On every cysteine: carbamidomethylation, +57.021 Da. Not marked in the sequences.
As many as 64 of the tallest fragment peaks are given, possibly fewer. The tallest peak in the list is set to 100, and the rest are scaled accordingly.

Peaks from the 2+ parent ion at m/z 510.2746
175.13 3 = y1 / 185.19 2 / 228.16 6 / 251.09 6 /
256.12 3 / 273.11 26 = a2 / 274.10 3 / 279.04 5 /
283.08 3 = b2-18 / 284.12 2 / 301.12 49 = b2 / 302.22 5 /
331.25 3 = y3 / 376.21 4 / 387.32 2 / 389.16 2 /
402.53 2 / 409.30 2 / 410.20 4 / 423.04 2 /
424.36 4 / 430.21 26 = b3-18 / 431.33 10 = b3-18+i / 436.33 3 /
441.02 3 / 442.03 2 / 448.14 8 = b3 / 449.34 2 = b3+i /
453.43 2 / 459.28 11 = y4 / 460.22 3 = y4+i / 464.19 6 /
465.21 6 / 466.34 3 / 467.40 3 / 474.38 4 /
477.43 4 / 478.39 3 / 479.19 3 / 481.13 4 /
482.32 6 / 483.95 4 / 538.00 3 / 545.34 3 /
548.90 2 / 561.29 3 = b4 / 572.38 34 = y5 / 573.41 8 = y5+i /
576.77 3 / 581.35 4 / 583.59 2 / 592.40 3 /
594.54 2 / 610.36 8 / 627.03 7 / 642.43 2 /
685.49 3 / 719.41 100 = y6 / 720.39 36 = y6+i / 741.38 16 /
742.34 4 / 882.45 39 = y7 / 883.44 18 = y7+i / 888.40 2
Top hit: HYFLQVGR, 0.99
Elemental formula: C48H70N14O11 | Share of listed intensity explained: 68% | From protein: Probable eukaryotic initiation factor 4A (TCDM_00483, V5BS80) | Location: 345-352 | Order taken from the database: V6-G7

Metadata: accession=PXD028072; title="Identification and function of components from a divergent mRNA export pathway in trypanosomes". Origin (species): Trypanosoma cruzi Dm28c. The study looks for protein interactors of the mRNA export factors TcSub2 and TceIF4AIII in Trypanosoma cruzi, to find new parts of the trypanosome mRNA maturation and export machinery. Each bait purification is paired with a wild-type control purification. The sample: strain: Dm28c; genotype: wild type. For digestion, trypsin was used. Recorded on LTQ Orbitrap XL ETD. MS2 resolution: low (0.5 m/z tolerance).